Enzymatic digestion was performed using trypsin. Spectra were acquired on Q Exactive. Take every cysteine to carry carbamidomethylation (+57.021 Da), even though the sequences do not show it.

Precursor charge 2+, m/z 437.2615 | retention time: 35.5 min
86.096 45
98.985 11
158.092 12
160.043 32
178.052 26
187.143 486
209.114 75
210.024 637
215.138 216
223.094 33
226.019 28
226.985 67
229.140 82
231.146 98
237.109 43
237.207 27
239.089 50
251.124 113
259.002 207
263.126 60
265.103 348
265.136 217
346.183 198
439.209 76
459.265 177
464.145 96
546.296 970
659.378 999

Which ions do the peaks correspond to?
346.183 y(4)
459.265 y(5)
546.296 y(6)
659.378 y(7)
215.138 b(2)
158.092 y(1)-17
265.136 y(6)-17(2+)
187.143 a(2)
86.096 imm. L/I

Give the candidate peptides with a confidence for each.
1. TLLSIGGGR	99%

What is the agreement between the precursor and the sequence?
The error is +0.6 ppm relative to the theoretical m/z of 437.2613.

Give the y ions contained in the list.
y4, y5, y6 and y7.

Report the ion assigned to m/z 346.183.
m/z: 346.183 | Ion: y(4) | Description: the last 4 residues (GGGR), charge 1+

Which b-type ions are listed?
b2.